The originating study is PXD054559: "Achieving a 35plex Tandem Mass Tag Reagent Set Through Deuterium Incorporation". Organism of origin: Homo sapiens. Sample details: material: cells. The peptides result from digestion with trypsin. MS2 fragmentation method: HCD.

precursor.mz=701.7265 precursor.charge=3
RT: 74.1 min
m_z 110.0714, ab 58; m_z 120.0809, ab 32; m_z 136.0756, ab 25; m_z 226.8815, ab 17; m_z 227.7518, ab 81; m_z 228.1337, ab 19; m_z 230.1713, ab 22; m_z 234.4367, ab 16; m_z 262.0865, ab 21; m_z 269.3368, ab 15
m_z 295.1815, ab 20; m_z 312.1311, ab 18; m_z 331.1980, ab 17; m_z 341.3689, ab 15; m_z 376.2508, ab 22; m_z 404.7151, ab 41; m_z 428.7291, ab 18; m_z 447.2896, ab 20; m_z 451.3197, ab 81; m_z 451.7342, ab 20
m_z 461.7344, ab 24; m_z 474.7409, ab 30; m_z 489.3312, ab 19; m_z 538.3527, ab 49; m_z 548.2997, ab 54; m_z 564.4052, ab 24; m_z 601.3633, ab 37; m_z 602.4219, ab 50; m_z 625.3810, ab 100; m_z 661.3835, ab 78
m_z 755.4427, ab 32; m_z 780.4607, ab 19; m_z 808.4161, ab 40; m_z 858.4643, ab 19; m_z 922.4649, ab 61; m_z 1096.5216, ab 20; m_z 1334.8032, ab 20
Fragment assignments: {"451.3197": "y1 +K(+304.21)", "538.3527": "y2 +S", "625.3810": "y3 +S", "548.2997": "b2 +(+304.21)-QD", "661.3835": "b3 +L", "808.4161": "b4 +M(+15.99)", "922.4649": "b5 +N", "858.4643": "b5-CH4SO"}
Best hit: (+304.21)-QDLM(+15.99)NIAGTTLSSK(+304.21)
Confidence: 99%
Mods: a TMTpro tag on the N-terminus, oxidation on M4 and a TMTpro tag on K14
Elemental formula: C77[13C]14H157N19[15N]4O30S
Intensity explained: 38%
Source protein: T-complex protein 1 subunit beta (CCT2, P78371)
Position in protein: 157-170
Taxon: Homo sapiens
Measured neutral mass: 2102.158 Da
Order not shown by the fragments: Q1-D2, I6-L11